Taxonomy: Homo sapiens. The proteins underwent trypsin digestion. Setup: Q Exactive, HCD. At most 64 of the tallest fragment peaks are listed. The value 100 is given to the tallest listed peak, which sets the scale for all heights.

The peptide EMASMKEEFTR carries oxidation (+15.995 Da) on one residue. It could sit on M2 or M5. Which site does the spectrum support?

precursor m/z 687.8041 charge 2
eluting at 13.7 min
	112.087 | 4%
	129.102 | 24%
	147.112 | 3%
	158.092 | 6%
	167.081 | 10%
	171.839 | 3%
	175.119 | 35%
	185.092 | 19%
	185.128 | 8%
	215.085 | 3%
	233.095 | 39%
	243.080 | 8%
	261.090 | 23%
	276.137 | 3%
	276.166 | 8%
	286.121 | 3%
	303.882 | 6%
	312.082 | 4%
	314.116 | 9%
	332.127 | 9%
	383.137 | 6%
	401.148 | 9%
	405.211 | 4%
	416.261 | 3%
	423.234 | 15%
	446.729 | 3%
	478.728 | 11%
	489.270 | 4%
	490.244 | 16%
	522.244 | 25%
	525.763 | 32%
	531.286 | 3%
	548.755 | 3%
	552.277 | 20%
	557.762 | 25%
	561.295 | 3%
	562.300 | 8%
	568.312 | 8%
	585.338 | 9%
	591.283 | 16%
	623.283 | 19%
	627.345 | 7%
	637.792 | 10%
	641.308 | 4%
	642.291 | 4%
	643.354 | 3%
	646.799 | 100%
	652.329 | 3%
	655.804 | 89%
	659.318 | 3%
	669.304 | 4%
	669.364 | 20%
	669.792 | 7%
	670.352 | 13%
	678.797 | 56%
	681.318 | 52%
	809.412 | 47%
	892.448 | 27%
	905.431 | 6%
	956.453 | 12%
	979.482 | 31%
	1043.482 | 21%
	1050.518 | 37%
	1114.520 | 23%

The position is M5, as in EMASM(+15.99)KEEFTR. Ion(s) y8 2+ at 522.244, y9 2+ at 557.762 and y9 at 1114.520: match for M5, no match for M2.

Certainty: secure, 99%
Peak identities:
* 655.80 = p-CH4SO 2+
* 678.80 = p-H2O 2+
* 681.32 = y5
* 809.41 = y6
* 233.10 = a2
* 1050.52 = y9-CH4SO
* 175.12 = y1
* 525.76 = y9-CH4SO 2+
* 979.48 = y8-CH4SO
* 892.45 = y7-CH4SO
* 557.76 = y9 2+
* 522.24 = y8 2+
* 1114.52 = y9
* 261.09 = b2
* 1043.48 = y8
* 552.28 = y4
* 623.28 = y10 2+
* 490.24 = y8-CH4SO 2+
* 591.28 = y10-CH4SO 2+
* 423.23 = y3
* 956.45 = y7
* 478.73 = y7 2+
* 401.15 = b4-H2O
* 314.12 = b3-H2O
* 332.13 = b3
* 276.17 = y2
* 243.08 = b2-H2O
* 158.09 = y1-NH3
* 112.09 = R-NH3 immonium
* 405.21 = y6 2+
* 548.76 = y9-H2O 2+
* 276.14 = internal M(+15.99)K
* 446.73 = y7-CH4SO 2+